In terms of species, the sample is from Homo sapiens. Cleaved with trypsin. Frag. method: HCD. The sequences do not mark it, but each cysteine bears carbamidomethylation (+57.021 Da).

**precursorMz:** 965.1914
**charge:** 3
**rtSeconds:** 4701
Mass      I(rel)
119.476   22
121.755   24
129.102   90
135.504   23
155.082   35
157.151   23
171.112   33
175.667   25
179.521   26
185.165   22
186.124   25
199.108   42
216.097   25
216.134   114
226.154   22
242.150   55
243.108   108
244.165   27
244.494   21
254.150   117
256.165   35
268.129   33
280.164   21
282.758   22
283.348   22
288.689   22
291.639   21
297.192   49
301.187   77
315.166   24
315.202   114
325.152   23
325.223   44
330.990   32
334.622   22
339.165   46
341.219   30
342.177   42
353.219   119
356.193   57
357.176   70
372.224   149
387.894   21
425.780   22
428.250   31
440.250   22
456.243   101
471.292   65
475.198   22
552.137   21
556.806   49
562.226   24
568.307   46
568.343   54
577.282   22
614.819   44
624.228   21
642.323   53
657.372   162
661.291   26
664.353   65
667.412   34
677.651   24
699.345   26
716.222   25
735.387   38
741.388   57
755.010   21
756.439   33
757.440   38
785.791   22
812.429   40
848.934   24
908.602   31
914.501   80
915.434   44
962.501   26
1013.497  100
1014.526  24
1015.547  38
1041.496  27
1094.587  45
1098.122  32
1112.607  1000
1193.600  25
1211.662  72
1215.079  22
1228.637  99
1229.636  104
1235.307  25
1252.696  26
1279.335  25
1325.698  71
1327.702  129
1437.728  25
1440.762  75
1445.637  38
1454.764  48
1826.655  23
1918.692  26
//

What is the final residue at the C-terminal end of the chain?
It is lysine (K).

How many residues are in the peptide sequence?
It has 30 residues.

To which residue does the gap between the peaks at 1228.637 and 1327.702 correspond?
Gap: 99.065 | Match: valine (V) | Residue mass: 99.068

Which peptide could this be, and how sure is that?
SKVPGVVSGAMSGAVLQNVPTSAVWVAGPK
Match confidence: 0.99
Could also be: none

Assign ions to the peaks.
y1-H2O 129.102; internal PG 155.082; internal AV 171.112; b2-NH3 199.108; internal SGA 216.097; b2 216.134; y2-H2O 226.154; internal LQ 242.150; internal QN 243.108; y2 244.165; internal VPG 254.150; internal GVV 256.165; b3-H2O 297.192; y3 301.187; internal VSGA 315.166; b3 315.202; internal KVP 325.223; internal VLQ 341.219; internal QNV 342.177; internal VPGV 353.219; internal LQN 356.193; internal PTSA 357.176; y4 372.224; internal PGVVS 440.250; internal PTSAV 456.243; y5 471.292; y11^2+ 556.806; b6 568.343; b14^2+ 614.819; internal PTSAVW 642.323; y6 657.372; b15^2+ 664.353; b7 667.412; y7 756.439; y9 914.501; y10 1015.547; y11-H2O 1094.587; y11 1112.607; b14 1228.637; b14 iso1 1229.636; b15 1327.702

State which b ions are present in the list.
b2, b3, b6, b7, b14 and b15.

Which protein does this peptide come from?
Acrosomal protein KIAA1210 (KIAA1210, Q9ULL0), residues 272 to 301.

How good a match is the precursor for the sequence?
The theoretical value, m/z 965.1917, yields a relative error of -0.3 ppm.

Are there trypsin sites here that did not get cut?
Missed after K2; count 1.